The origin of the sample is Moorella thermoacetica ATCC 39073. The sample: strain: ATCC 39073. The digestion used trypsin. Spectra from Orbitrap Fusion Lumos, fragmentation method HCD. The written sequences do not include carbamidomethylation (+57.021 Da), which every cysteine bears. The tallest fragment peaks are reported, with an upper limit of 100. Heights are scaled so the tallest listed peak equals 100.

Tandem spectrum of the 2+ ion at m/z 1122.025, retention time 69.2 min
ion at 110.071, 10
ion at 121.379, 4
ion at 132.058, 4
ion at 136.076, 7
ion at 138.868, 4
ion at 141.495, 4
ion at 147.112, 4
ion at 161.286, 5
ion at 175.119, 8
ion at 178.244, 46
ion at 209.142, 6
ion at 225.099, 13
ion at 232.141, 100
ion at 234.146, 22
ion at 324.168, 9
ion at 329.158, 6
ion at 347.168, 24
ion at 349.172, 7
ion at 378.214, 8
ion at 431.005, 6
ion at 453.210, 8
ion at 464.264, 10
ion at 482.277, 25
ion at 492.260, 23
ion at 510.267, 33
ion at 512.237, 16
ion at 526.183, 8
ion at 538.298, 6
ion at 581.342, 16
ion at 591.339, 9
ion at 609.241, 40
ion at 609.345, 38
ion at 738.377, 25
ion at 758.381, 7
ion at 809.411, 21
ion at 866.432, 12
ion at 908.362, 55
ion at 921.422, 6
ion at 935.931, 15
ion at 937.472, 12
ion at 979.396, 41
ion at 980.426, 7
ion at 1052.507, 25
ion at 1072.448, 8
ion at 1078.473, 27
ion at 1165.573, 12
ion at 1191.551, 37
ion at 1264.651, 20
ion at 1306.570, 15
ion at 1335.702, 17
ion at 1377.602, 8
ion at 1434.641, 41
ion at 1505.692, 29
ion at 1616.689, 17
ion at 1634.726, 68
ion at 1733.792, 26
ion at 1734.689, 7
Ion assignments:
m/z 175.12: y1 +R
m/z 232.14: y2 +G
m/z 347.17: y3 +D
m/z 609.24: y5 +MM
m/z 908.36: y8 +PSD
m/z 979.40: y9 +A
m/z 1078.47: y10 +V
m/z 1191.55: y11 +I
m/z 1306.57: y12 +D
m/z 1377.60: y13 +A
m/z 1434.64: y14 +G
m/z 1505.69: y15 +A
m/z 1634.73: y16 +E
m/z 1733.79: y17 +V
m/z 935.93: y18++ +H
m/z 510.27: b5
m/z 609.35: b6 +V
m/z 738.38: b7 +E
m/z 809.41: b8 +A
m/z 866.43: b9 +G
m/z 937.47: b10 +A
m/z 1052.51: b11 +D
m/z 1165.57: b12 +I
m/z 1264.65: b13 +V
m/z 1335.70: b14 +A
m/z 329.16: y3-H2O
m/z 1616.69: y16-H2O
m/z 492.26: b5-H2O
m/z 581.34: a6
m/z 225.10: int SH
m/z 324.17: int SHV
m/z 453.21: int SHVE
m/z 110.07: H immonium
Hits:
1) TALSHVEAGADIVAPSDMMDGR - 0.99
PTMs: none
Chemical formula: C92H151N27O34S2
Calculated mass: 2242.0358 Da
Share of listed intensity explained: 78%
Bonds covered: 15 of 21
Measured neutral mass: 2242.035 Da